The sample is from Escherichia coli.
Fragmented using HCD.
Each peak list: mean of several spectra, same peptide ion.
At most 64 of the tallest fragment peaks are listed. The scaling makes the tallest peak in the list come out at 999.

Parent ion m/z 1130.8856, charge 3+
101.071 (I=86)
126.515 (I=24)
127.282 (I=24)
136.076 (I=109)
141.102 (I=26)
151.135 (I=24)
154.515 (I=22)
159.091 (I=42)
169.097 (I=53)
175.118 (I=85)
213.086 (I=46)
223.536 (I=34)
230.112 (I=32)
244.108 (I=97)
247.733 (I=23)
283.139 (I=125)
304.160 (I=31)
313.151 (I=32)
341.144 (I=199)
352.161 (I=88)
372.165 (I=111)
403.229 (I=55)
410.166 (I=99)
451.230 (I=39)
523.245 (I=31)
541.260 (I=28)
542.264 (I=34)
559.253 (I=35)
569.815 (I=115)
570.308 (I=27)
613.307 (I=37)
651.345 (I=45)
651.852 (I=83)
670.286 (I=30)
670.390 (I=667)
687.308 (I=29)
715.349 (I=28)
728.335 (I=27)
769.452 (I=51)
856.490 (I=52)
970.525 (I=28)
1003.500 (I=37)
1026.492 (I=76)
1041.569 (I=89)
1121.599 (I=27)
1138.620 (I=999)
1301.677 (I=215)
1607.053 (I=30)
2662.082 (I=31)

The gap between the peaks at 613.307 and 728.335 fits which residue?
Difference 115.028, in line with aspartate (D) (residue mass 115.027).

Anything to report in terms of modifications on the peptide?
No modifications to list.

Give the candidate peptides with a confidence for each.
GWQVAADANLAASMYPDQSLYPANSVPAVVER
Estimated confidence: firm, 99%

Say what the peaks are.
1138.620 -> y(11), 670.390 -> y(6), 1301.677 -> y(12), 341.144 -> internal PDQ, 283.139 -> internal PAN, 569.815 -> y(11)²⁺, 372.165 -> b(3), 136.076 -> immonium Y, 244.108 -> b(2), 1041.569 -> y(10), 101.071 -> immonium Q, 175.118 -> y(1), 1026.492 -> b(10), 403.229 -> y(3), 169.097 -> internal PA, 856.490 -> y(8), 769.452 -> y(7), 213.086 -> internal PD, 651.345 -> y(12)²⁺, 159.091 -> immonium W, 613.307 -> b(6), 542.264 -> b(5), 230.112 -> internal AAS, 304.160 -> y(2), 541.260 -> internal PDQSL, 970.525 -> y(9), 728.335 -> b(7), 1121.599 -> y(11)-NH3, 570.308 -> y(11)²⁺ iso1, 141.102 -> internal PA-CO

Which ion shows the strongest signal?
Ion: y(11). m/z: 1138.620. Corresponds to the last 11 residues (PANSVPAVVER), charge 1+.

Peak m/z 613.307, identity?
That peak, m/z 613.307, is b(6): the first 6 residues (GWQVAA), charge 1+.

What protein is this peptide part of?
Isocitrate lyase (aceA, P0A9G6), residues 92 to 123.

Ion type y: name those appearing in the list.
y1, y2, y3, y6, y7, y8, y9, y10, y11 and y12.